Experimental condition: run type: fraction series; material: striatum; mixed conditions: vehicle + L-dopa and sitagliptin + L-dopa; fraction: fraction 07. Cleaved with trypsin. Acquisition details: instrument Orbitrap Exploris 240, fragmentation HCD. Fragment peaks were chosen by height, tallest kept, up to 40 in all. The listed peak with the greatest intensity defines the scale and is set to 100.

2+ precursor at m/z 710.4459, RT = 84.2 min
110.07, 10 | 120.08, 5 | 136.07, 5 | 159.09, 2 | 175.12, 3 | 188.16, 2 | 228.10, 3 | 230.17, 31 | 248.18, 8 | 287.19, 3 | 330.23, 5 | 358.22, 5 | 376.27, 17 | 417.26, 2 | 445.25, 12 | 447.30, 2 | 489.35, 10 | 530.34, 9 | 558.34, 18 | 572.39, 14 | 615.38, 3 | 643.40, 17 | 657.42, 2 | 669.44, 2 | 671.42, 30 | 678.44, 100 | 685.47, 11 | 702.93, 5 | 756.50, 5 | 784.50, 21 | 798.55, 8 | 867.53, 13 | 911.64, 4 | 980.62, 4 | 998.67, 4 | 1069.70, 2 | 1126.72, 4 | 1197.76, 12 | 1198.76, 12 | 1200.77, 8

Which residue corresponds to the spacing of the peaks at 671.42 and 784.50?
The residue mass of leucine or isoleucine (L/I) is 113.08, which matches the gap of 113.08.

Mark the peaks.
376.27 → y1+ +K[TMT6plex]
489.35 → y2+ +L
287.19 → b1+ +[TMT6plex]-G
358.22 → b2+ +A
445.25 → b3+ +S
558.34 → b4+ +L
671.42 → b5+ +L
784.50 → b6+ +L
572.39 → y3-CH4SO+
685.47 → y4-CH4SO+
798.55 → y5-CH4SO+
911.64 → y6-CH4SO+
998.67 → y7-CH4SO+
1069.70 → y8-CH4SO+
867.53 → b7-CH4SO+
980.62 → b8-CH4SO+
330.23 → a2+
417.26 → a3+
530.34 → a4+
756.50 → a6+
678.44 → prec-CH4SO++
230.17 → intact tag

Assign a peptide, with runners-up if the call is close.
{"[TMT6plex]-GASLLLM[Oxidation]LK[TMT6plex]": "99%"}

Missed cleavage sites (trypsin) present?
Missed sites: 0.

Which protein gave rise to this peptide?
Leucyl-cystinyl aminopeptidase (Lnpep, Q8C129), residues 552 to 560.